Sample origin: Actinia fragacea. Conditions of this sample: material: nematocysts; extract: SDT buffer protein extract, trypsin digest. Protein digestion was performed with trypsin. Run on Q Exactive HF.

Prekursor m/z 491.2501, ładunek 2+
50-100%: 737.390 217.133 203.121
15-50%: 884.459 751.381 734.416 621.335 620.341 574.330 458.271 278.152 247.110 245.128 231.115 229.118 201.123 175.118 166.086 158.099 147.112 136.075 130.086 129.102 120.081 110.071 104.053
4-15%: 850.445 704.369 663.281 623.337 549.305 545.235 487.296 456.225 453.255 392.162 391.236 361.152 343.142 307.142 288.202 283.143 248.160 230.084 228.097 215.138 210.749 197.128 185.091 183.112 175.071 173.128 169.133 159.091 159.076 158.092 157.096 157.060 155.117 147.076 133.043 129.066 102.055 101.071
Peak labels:
147.112 y1 +K
278.152 y2 +M
391.236 y3 +I
549.305 y5 +GT
620.341 y6 +A
751.381 y7 +M
850.445 y8 +V
231.115 b2 +MV
129.102 y1-H2O
130.086 y1-NH3
203.121 a2
361.152 internal MAGT
104.053 imm M
Proposed peptides: {"MVMAGTIMK": 0.99}
Modified residues: none; Calculated mass: 980.4857 Da; Precursor mass error: -0.1 ppm; Explained intensity: 34%; Bonds covered: 7 of 8; Order taken from the database: G5-T6